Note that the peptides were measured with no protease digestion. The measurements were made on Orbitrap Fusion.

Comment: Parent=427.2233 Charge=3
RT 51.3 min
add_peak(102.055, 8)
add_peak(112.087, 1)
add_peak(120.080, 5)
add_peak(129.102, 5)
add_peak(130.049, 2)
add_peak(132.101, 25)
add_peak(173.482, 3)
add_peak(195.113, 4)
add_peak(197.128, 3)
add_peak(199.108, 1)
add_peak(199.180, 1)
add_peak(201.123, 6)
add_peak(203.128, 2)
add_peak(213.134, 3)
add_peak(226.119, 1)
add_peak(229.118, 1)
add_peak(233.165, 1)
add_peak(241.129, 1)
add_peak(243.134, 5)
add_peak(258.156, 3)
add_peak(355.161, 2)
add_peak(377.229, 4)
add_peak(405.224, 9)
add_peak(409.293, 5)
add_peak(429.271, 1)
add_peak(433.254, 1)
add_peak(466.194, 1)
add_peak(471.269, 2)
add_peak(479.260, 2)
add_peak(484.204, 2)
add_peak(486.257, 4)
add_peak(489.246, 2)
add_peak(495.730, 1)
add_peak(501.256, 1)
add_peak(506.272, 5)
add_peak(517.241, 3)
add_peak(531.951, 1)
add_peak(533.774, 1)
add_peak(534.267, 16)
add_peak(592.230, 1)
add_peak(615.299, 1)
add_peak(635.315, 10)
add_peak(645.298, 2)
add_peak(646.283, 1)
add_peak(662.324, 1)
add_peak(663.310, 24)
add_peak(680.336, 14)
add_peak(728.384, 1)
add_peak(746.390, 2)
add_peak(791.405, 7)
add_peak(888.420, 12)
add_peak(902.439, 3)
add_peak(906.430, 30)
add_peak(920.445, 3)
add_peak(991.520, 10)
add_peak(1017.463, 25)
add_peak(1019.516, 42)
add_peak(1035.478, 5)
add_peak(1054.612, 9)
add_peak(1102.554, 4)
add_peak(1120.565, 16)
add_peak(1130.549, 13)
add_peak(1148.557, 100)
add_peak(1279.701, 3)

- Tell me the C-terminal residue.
  Leucine or isoleucine (L/I)

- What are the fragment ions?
  b9+	1148.557
b8+	1019.516
b7+	906.430
y1+	132.101
b5+	663.310
a9+	1120.565
b4+	534.267
b9-H2O+	1130.549
b7-H2O+	888.420
a8+	991.520
a5+	635.315
b3+	405.224
imm(E)	102.055
b6+	791.405
internal DI-CO	201.123
a4+	506.272
y2-H2O+	243.134
imm(F)	120.080
internal EKDI	486.257
a3+	377.229
b2+	258.156
b4-NH3+	517.241
b5-H2O+	645.298
y6+	746.390
b5-NH3+	646.283
y6-H2O+	728.384
b8-H2O++	501.256
internal DI	229.118
b2-NH3+	241.129
imm(R-NH3)	112.087

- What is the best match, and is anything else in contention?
  RTFEEKDIEL
Chance of being right: 0.99

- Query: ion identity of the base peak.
  m/z 1148.557, ion b9+, the first 9 residues (RTFEEKDIE), charge 1+.

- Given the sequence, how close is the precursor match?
  Theory gives m/z 427.2225; the error is then +1.9 ppm.

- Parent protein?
  DBIRD complex subunit ZNF326 (ZNF326, Q5BKZ1), residues 320 to 329.